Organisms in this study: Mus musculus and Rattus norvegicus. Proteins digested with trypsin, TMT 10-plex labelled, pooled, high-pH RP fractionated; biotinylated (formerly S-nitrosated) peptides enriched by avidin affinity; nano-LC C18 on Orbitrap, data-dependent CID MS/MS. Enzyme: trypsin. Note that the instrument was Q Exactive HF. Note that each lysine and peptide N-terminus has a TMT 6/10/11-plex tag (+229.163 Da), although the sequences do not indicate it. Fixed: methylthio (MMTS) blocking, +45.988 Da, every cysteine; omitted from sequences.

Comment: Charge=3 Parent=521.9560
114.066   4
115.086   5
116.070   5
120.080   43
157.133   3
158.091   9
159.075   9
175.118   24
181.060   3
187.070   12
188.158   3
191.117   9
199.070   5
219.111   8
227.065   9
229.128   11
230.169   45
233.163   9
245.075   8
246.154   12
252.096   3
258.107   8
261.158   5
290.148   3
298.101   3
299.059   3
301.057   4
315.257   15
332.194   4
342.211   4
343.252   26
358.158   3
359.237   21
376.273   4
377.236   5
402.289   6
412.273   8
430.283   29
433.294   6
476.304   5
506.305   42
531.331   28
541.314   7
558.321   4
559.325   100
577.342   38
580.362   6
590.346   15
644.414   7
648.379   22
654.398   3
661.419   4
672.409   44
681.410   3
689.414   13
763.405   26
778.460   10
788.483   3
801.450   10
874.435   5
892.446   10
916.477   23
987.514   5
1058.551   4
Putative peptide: ISEIEDAAFLAR
Est. probability: 99%
Modifications: only the fixed ones
Error: -2.9 ppm
Share of listed intensity explained: 86%
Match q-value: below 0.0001
Precursor neutral mass: 1562.846 Da
Residues the ladder does not order: none
Marked peaks:
- 120.08: immonium F
- 158.09: y1-17
- 159.08: internal-DA-28
- 175.12: y1
- 187.07: internal-DA
- 191.12: internal-AF-28
- 219.11: internal-AF
- 227.07: internal-ED-18
- 229.13: y2-17
- 230.17: intact tag
- 233.16: internal-FL-28
- 245.08: internal-ED
- 246.15: y2
- 258.11: internal-DAA
- 261.16: internal-FL
- 290.15: internal-AAF
- 315.26: a1
- 332.19: internal-AFL
- 342.21: y3-17
- 343.25: b1
- 358.16: internal-IED
- 359.24: y3
- 402.29: a2
- 412.27: b2-18
- 430.28: b2
- 506.31: y4
- 531.33: a3
- 541.31: b3-18
- 559.33: b3
- 577.34: y5
- 644.41: a4
- 648.38: y6
- 654.40: b4-18
- 672.41: b4
- 763.41: y7
- 801.45: b5
- 874.44: y8-18
- 892.45: y8
- 916.48: b6
- 987.51: b7
- 1058.55: b8